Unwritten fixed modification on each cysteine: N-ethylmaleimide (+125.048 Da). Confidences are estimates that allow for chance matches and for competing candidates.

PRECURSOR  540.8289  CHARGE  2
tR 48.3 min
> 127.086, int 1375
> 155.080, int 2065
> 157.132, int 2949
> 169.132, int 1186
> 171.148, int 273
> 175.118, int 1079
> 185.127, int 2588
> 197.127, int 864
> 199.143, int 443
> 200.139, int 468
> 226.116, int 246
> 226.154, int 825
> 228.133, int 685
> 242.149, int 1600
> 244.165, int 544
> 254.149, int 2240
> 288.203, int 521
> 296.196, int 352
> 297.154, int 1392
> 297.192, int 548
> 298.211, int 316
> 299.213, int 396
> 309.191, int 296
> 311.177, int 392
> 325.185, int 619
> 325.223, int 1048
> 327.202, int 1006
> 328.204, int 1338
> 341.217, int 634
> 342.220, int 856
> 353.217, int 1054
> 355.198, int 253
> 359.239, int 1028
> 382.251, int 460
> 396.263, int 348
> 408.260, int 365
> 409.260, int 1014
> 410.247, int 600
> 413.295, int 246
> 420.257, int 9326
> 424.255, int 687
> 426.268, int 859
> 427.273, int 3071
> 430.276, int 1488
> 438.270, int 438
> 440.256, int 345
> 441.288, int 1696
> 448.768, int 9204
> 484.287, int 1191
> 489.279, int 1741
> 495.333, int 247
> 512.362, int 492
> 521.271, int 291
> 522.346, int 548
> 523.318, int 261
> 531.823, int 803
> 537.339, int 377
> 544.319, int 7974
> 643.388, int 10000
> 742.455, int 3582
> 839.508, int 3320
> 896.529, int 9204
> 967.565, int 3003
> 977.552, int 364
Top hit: LAGPVVNAAIR (secure)
Mods: none; Matched intensity: 77%; Bonds covered: 10 of 10; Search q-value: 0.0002
Ion assignments: 127.086 int. GP-CO, 155.080 int. GP, 157.132 a2, 169.132 int. PV-CO, 171.148 int. VV-CO, 175.118 y1, 185.127 b2, 197.127 int. PV, 199.143 int. VV, 226.116 int. AGP, 242.149 b3, 254.149 int. GPV, 288.203 y2, 296.196 int. PVV, 325.185 int. AGPV, 353.217 int. GPVV, 359.239 y3, 420.257 y8++, 430.276 y4, 438.270 b5, 440.256 y9-NH3++, 448.768 y9++, 484.287 y10++, 531.823 precursor-H2O++, 537.339 b6, 544.319 y5, 643.388 y6, 742.455 y7, 839.508 y8, 896.529 y9, 967.565 y10

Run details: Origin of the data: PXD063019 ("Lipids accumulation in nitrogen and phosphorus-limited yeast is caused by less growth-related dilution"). The study's record names Yarrowia lipolytica and Rhodotorula toruloides. Sample conditions: strain: IFO0880; material: cells; method: label-free data-dependent acquisition, Orbitrap Fusion Lumos. The protease used was trypsin. Which fragmentation method? HCD.